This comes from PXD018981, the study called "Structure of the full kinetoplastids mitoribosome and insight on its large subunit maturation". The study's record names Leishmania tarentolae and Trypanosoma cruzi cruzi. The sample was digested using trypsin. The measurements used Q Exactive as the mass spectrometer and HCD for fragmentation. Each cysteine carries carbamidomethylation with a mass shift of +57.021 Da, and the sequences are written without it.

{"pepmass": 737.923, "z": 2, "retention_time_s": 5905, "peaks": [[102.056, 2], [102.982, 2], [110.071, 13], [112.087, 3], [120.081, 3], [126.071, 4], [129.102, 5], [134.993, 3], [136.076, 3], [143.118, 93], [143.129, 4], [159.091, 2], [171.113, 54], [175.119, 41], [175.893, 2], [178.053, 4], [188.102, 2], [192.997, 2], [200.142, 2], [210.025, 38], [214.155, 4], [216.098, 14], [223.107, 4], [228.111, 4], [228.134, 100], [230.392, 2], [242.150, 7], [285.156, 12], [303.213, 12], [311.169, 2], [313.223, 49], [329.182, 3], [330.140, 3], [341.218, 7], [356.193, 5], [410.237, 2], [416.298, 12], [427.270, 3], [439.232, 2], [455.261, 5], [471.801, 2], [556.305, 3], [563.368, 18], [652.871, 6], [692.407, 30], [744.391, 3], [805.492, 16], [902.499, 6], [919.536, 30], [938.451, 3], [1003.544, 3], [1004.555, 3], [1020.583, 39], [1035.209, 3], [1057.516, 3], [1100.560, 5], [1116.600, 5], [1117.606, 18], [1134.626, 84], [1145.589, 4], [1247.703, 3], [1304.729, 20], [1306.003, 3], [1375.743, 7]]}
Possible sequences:
- VAGINTNIEFLKR | almost certain, 99%
Modified residues: none
Intensity explained: 83%
Protein: Methylcrotonoyl-coa carboxylase biotinylated subunitprotein-like protein (LtaPh_3136200, A0A640KPA4)
Location: 479-491
Organism: Leishmania tarentolae
Assignments:
b3: 228.134
a2: 143.118
y9: 1134.626
b2: 171.113
a4: 313.223
y1: 175.119
y8: 1020.583
y7: 919.536
y5: 692.407
y11: 1304.729
y4: 563.368
y9-NH3: 1117.606
y6: 805.492
int. NT: 216.098
y2: 303.213
y3: 416.298
int. GIN: 285.156
b4: 341.218
int. AGI: 242.150
y7-NH3: 902.499
y11^2: 652.871
int. AGIN: 356.193
b5: 455.261
y10: 1247.703
int. INT: 329.182
F immonium: 120.081
int. NTN: 330.140
R-NH3 immonium: 112.087
b6: 556.305
int. INT-H2O: 311.169
int. NT-CO: 188.102
a3: 200.142
E immonium: 102.056